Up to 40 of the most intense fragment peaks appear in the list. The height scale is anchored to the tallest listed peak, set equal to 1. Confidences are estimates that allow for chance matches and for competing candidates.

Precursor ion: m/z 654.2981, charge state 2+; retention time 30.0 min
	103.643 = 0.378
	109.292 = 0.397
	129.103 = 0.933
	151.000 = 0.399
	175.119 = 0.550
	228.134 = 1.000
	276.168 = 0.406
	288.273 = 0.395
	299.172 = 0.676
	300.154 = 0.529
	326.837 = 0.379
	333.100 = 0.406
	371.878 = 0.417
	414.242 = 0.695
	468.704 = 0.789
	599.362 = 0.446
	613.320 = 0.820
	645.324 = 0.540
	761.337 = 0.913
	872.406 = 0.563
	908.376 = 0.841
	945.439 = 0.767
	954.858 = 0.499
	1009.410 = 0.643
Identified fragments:
175.119,y1 +R
761.337,y6
908.376,y7 +M(+15.99)
228.134,b2 +IN
299.172,b3 +A
ID: INATM(+15.99)EDVNER
Reliability: 99%
Modified residues: oxidation on M5 | Calculated mass: 1306.5823 Da | Share of listed intensity explained: 28% | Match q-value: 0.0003 | Precursor neutral mass: 1306.582 Da

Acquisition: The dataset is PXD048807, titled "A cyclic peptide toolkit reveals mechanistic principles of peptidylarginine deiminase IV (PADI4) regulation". The sample comes from Mus musculus. Proteolysis was carried out with trypsin. MS instrument: Q Exactive | fragmentation: HCD.